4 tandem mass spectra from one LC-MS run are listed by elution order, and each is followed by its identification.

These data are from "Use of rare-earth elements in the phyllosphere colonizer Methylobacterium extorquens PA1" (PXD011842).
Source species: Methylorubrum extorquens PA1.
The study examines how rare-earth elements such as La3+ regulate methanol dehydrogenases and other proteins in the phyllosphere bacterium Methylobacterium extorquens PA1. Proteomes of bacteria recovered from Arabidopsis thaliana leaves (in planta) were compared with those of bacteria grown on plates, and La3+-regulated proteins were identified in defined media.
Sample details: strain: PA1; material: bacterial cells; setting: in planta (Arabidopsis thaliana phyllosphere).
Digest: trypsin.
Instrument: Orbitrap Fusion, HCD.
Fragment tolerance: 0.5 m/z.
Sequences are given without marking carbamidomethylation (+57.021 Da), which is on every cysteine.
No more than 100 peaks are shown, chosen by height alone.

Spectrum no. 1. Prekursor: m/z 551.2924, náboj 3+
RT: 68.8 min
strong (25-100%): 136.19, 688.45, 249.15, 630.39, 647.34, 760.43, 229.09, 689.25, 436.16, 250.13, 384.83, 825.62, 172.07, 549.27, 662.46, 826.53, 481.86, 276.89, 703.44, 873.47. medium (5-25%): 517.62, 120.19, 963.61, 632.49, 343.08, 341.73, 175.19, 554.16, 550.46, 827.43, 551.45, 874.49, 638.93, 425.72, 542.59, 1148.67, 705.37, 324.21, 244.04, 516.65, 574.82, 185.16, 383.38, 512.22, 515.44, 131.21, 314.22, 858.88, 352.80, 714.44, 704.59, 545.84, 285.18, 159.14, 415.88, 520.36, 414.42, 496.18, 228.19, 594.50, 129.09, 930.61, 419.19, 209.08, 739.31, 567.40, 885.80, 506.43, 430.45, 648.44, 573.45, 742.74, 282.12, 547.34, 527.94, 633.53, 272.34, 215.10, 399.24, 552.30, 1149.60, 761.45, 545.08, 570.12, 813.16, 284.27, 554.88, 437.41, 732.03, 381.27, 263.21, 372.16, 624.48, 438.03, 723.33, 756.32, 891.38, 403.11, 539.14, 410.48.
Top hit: YIVQDAHYLIGFGR [0.99]
Formula: C78H114N20O20
Interpreted peaks: 175.19 = y1, 436.16 = y4, 549.27 = y5, 662.46 = y6, 825.62 = y7, 481.86 = y8 2+, 1148.67 = y10, 574.82 = y10 2+, 638.93 = y11 2+, 688.45 = y12 2+, 414.42 = b7 2+, 739.31 = b13 2+, 249.15 = a2, 120.19 = imm F, 136.19 = imm Y, 1149.60 = y10 M+1

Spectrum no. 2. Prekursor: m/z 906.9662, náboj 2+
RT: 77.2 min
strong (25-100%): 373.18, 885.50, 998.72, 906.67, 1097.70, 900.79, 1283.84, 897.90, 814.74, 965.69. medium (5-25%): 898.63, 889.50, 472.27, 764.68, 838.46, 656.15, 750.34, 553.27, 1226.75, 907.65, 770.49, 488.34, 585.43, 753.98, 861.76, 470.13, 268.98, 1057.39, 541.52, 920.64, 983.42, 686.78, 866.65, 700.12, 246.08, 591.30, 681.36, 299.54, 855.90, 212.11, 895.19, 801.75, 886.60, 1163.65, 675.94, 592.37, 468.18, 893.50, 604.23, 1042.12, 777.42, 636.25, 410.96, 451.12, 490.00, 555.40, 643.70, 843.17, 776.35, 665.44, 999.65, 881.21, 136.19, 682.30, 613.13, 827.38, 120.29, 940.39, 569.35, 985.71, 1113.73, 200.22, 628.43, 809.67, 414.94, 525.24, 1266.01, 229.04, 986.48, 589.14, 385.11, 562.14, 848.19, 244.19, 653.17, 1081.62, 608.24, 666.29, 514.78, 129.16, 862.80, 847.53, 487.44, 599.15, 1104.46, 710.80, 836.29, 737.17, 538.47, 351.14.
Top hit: NNGPFGEVIANDIVPTR [0.99]
Formula: C79H125N23O26
Taxon: Methylorubrum extorquens
Interpreted peaks: 373.18 = y3, 472.27 = y4, 585.43 = y5, 885.50 = y8, 998.72 = y9, 1097.70 = y10, 1226.75 = y11, 1283.84 = y12, 764.68 = y14 2+, 229.04 = b2, 1113.73 = b11, 212.11 = b2-NH3, 569.35 = b6-H2O, 897.90 = prec-H2O 2+, 120.29 = imm F, 886.60 = y8 M+1

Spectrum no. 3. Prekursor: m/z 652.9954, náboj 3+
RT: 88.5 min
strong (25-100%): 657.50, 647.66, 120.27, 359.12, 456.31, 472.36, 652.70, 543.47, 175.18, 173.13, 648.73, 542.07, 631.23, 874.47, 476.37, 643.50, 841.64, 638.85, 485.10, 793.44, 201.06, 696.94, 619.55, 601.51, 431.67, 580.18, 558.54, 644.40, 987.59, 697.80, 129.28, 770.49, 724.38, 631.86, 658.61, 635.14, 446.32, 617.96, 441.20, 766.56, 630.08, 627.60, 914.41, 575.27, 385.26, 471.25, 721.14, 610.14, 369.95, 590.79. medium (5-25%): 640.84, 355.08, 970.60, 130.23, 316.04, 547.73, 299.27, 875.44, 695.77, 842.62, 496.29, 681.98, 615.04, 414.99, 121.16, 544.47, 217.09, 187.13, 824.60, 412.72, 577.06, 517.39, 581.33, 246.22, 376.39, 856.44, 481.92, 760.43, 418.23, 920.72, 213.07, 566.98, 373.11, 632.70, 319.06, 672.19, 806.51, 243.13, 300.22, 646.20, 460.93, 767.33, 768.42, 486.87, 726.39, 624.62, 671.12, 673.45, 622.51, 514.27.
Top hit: MAQDEPDSLEALNAIIAR [0.99]
Formula: C82H137N23O30S
Interpreted peaks: 246.22 = y2, 472.36 = y4, 543.47 = y5, 657.50 = y6, 770.49 = y7, 841.64 = y8, 970.60 = y9, 643.50 = y12 2+, 446.32 = b4, 575.27 = b5, 874.47 = b8, 824.60 = y8-NH3, 418.23 = a4, 175.18 = y1 or a2, 856.44 = b8-H2O or b16 2+, 544.47 = y5 M+1, 658.61 = y6 M+1, 842.62 = y8 M+1, 875.44 = b8 M+1

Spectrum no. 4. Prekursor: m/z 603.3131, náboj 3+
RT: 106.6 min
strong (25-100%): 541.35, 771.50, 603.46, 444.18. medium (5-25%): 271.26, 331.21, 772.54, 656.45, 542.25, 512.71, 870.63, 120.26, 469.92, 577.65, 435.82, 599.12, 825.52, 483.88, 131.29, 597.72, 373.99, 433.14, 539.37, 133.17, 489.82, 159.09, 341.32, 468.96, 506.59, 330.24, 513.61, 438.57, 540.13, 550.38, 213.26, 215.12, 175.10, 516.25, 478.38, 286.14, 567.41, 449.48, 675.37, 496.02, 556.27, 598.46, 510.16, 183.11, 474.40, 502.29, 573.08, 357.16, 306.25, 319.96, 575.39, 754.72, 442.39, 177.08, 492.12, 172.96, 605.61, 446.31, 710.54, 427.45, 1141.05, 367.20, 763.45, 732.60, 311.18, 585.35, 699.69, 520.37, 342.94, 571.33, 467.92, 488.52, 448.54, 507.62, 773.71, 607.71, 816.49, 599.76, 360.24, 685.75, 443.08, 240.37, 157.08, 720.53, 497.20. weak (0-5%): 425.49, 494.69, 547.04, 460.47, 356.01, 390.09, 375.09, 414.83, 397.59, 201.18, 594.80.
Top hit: SAFSLFGDLVDDPLGVR [0.99]
Formula: C82H126N20O26
Interpreted peaks: 175.10 = y1, 331.21 = y3, 444.18 = y4, 541.35 = y5, 271.26 = y5 2+, 656.45 = y6, 771.50 = y7, 870.63 = y8, 435.82 = y8 2+, 159.09 = b2, 306.25 = b3, 710.54 = b7, 469.92 = b9 2+, 131.29 = a2, 478.38 = a5, 825.52 = b8 or y15 2+, 597.72 = prec-H2O 3+, 120.26 = imm F, 542.25 = y5 M+1, 772.54 = y7 M+1